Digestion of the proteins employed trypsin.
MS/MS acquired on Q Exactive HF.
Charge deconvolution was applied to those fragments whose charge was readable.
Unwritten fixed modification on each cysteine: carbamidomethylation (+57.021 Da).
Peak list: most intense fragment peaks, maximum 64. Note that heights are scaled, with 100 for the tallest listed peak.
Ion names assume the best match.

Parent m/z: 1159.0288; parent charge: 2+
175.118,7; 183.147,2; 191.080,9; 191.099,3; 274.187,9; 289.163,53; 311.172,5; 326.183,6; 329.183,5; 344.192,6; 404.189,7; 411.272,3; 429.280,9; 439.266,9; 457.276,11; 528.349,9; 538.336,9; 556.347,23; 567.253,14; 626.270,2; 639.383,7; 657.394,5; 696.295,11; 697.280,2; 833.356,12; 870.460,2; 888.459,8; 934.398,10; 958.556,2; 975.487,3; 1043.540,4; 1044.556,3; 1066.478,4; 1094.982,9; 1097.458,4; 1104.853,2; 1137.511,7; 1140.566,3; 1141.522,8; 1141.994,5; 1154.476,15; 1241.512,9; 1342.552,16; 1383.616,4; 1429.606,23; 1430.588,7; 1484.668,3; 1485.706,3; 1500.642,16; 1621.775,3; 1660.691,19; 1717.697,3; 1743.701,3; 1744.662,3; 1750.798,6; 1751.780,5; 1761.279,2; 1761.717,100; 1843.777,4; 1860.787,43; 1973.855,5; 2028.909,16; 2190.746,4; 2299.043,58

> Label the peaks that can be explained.
y1 = 175.118, y2 = 289.163, y3 = 404.189, y4 = 567.253, y5 = 696.295, y6 = 833.356, y7 = 934.398, y8 = 1097.458, y9 = 1154.476, y10 = 1241.512, y11 = 1342.552, y12 = 1429.606, y13 = 1500.642, y14 = 1660.691, y15 = 1761.717, y16 = 1860.787, y17 = 1973.855, y19++ = 1066.478, y20++ = 1094.982, b4 = 344.192, b5 = 457.276, b6 = 556.347, b7 = 657.394, b9 = 888.459, b10 = 975.487, b16 = 1621.775, b17 = 1750.798, b19 = 2028.909, y15-H2O = 1743.701, y15-NH3 = 1744.662, y16-NH3 = 1843.777, b4-H2O = 326.183, b5-H2O = 439.266, b6-H2O = 538.336, b7-H2O = 639.383, b9-H2O = 870.460, a5 = 429.280, a6 = 528.349, internal-GGTI = 329.183

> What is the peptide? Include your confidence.
KGGTIVTCASTSGYTHEYDNR
Estimated probability: 0.99